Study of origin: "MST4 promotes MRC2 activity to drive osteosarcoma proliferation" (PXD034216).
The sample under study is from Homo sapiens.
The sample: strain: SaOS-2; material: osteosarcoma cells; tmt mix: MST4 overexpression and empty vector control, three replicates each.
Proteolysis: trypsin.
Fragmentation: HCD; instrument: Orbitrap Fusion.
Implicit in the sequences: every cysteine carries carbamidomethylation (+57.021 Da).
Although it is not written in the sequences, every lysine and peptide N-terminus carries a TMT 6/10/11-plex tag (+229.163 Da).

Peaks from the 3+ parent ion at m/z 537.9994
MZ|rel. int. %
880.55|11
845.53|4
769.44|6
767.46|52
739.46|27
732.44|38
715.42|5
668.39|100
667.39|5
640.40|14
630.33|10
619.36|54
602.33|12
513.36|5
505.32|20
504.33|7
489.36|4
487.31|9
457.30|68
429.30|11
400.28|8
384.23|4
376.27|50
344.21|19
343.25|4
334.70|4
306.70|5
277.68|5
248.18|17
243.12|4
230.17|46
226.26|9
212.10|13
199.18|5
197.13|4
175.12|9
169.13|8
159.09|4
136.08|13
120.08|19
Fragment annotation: 668.39 -> b4; 457.30 -> b2; 619.36 -> y3; 767.46 -> b5; 376.27 -> y1; 230.17 -> tag ion; 732.44 -> y4; 739.46 -> a5; 505.32 -> y2; 344.21 -> b1; 640.40 -> a4; 212.10 -> int(PN); 602.33 -> y3-NH3; 880.55 -> b6; 429.30 -> a2; 487.31 -> y2-H2O; 715.42 -> y4-NH3; 845.53 -> y5
Sequence: NLPNVIINEK (secure)
Modifications: only the fixed ones
Elemental formula: C67[13C]8H128N16[15N]2O20
Calculated mass: 1610.9761 Da
Error: +0.1 ppm
Source protein: U3 small nucleolar RNA-associated protein 14 homolog A (UTP14A, Q9BVJ6)
Measured neutral mass: 1610.976 Da
Order not shown by the fragments: P3-N4